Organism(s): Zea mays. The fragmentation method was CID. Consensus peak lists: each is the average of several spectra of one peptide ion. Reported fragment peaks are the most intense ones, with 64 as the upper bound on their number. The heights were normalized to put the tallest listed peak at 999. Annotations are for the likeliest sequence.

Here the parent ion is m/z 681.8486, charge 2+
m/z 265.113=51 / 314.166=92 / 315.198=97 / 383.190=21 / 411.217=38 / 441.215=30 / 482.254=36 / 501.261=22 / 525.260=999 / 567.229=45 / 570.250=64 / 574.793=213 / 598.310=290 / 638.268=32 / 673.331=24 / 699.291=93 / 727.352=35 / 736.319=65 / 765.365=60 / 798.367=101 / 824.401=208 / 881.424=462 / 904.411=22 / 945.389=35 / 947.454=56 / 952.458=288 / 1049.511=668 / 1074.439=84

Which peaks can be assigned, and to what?
315.198 = y3 +PAK; 501.261 = y5 +GE; 598.310 = y6 +P; 727.352 = y7 +E; 824.401 = y8 +P; 881.424 = y9 +G; 441.215 = y9 2+; 952.458 = y10 +A; 1049.511 = y11 +P; 525.260 = y11 2+; 574.793 = y12 2+ +V; 314.166 = b3 +VDV; 411.217 = b4 +P; 482.254 = b5 +A; 765.365 = b8 +GPE; 673.331 = precursor-NH3 2+; 383.190 = DVPA internal

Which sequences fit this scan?
VDVPAGPEPGEPAK - 0.99

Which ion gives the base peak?
m/z 525.260 is due to y11 2+, that is, the last 11 residues (PAGPEPGEPAK), charge 2+.

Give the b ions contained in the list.
b3, b4, b5 and b8.

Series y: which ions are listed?
y3, y5, y6, y7, y8, y9, y10, y11 and y12.

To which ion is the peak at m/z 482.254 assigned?
The signal at m/z 482.254 is annotated b5: the first 5 residues (VDVPA), charge 1+.